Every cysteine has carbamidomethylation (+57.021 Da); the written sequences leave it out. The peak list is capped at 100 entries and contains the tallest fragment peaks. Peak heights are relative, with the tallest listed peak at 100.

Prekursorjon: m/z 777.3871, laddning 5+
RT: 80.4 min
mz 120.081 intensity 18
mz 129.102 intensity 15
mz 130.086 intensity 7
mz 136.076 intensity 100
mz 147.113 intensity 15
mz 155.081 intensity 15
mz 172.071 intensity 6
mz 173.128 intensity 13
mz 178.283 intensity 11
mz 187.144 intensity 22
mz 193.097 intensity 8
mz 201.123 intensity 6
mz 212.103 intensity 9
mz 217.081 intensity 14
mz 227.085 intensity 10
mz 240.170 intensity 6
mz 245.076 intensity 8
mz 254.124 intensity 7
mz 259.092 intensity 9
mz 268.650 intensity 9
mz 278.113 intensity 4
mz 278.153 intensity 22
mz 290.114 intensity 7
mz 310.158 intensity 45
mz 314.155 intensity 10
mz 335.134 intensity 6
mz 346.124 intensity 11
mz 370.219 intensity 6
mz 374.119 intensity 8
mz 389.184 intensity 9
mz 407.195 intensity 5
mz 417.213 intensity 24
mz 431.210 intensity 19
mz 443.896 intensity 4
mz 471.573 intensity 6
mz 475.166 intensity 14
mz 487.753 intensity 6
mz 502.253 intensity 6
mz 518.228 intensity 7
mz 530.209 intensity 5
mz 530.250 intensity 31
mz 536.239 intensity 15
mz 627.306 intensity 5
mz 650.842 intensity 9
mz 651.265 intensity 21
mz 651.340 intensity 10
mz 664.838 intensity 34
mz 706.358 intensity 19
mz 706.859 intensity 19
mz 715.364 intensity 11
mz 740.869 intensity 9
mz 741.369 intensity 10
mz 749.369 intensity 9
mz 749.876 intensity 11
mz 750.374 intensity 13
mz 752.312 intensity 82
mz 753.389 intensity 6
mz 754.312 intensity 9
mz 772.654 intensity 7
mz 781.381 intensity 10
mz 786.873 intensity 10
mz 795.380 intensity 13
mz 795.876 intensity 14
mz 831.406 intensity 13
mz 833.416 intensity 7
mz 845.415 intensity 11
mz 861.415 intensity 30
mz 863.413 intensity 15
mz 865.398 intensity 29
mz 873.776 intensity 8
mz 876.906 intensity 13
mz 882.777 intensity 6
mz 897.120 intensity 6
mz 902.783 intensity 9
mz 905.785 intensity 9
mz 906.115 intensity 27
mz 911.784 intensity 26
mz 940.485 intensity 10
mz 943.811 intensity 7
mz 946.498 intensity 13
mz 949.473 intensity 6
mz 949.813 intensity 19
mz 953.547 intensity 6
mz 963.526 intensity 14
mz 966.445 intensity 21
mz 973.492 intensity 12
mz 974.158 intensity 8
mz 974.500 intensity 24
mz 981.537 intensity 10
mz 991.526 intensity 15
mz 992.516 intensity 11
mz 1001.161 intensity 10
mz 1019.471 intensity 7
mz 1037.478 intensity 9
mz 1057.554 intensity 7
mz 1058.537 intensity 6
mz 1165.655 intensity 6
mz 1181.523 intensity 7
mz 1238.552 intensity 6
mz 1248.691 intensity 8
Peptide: NRVCPPHLK(bio)TCYPLESRPTLSLATITDEEMK (90%)
Elemental formula: C167H272N46O52S4; Calculated monoisotopic mass: 3881.8937 Da; Precursor error: +1.4 ppm; Protein: Nuclear mitotic apparatus protein 1 (Numa1, E9Q7G0); Residues: 1909-1939; Precursor neutral mass: 3881.899 Da; Order not shown by the fragments: N1-V3, P6-H7, P13-L20
Labelled peaks:
y1-H2O: 129.102
y1-NH3: 130.086
imm. Y: 136.076
y1: 147.113
int. LS-CO: 173.128
int. LS: 201.123
int. ES: 217.081
int. DE: 245.076
b2-NH3: 254.124
int. EE: 259.092
y2: 278.153
b5++: 314.155
int. TDE: 346.124
b3: 370.219
int. DEE: 374.119
y3-H2O: 389.184
y3: 407.195
b7++: 431.210
int. TDEE: 475.166
b8++: 487.753
a4: 502.253
y4-H2O: 518.228
b4: 530.250
y4: 536.239
b5: 627.306
y5: 651.265
b9++: 664.838
b10++: 715.364
y6: 752.312
b11++: 795.380
b11++ isotope: 795.876
a7: 833.416
b7: 861.415
y7: 865.398
b12++: 876.906
b20+++: 882.777
b21+++: 911.784
a8: 946.498
b22+++: 949.473
b22+++ isotope: 949.813
y8: 966.445
b8: 974.500
y9-H2O: 1019.471
y9: 1037.478

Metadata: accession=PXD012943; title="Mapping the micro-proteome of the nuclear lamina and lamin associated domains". Sample origin: Mus musculus. Digestion enzyme: trypsin. Peptides were fragmented with HCD and the spectra were recorded on LTQ Orbitrap.